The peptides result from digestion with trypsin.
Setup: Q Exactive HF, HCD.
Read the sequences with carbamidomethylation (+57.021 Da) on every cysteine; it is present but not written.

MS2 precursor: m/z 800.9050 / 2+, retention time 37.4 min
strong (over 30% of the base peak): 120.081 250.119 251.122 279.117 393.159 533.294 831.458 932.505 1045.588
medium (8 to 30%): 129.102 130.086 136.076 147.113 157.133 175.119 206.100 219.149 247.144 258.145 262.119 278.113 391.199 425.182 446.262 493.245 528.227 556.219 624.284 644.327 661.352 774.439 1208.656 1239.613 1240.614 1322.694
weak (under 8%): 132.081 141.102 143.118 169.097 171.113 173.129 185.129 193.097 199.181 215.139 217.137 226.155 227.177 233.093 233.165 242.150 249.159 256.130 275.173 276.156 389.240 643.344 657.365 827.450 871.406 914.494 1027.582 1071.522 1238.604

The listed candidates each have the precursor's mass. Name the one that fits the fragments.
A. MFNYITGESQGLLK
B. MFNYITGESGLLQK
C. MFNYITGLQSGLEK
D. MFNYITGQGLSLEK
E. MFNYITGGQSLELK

MFNYITGLQSGLEK, candidate C. Matched b and y ions: 10 for A, 11 for B, 15 for C, 12 for D and 11 for E.

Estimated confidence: very strong, 99%
Matched peaks:
mz,ion
147.113,y1
276.156,y2
389.240,y3
446.262,y4
533.294,y5
661.352,y6
774.439,y7
831.458,y8
932.505,y9
1045.588,y10
1208.656,y11
1322.694,y12
279.117,b2
393.159,b3
556.219,b4
129.102,y1-H2O
130.086,y1-NH3
258.145,y2-H2O
643.344,y6-H2O
644.327,y6-NH3
914.494,y9-H2O
1027.582,y10-H2O
251.122,a2
528.227,a4
143.118,int GL-CO
171.113,int GL
215.139,int IT
242.150,int LQ
250.119,int NY-CO
262.119,int FN
278.113,int NY
391.199,int NYI
425.182,int FNY
120.081,Imm-F
136.076,Imm-Y